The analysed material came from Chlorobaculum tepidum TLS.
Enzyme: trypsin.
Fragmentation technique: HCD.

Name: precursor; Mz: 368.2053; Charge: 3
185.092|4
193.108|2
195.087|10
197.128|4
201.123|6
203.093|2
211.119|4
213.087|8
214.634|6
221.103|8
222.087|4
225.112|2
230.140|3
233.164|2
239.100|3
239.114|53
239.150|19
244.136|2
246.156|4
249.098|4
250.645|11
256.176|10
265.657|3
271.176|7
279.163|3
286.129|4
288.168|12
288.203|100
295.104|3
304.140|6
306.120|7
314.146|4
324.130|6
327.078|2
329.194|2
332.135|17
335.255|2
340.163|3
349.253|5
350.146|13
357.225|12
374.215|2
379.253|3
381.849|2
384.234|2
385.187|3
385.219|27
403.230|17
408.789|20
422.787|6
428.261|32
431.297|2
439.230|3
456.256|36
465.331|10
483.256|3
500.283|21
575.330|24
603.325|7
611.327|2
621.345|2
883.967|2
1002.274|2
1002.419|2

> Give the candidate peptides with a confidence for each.
VREAFPDIR [0.99]

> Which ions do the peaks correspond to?
185.092	internal-PD-28
213.087	internal-PD
239.150	b2-17
250.645	y4^2+
256.176	b2
271.176	y2-17
288.203	y2
357.225	a3
385.219	b3
403.230	y3
428.261	a4
439.230	b4-17
456.256	b4
483.256	y4-17
500.283	y4
575.330	a5
603.325	b5

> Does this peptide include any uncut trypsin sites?
Yes; the enzyme missed 1, after R2.

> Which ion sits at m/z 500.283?
Peak at m/z 500.283, assigned y4: the last 4 residues (PDIR), charge 1+.

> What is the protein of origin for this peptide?
PhoH-like protein (CT1259, Q8KCZ8), residues 27 to 35.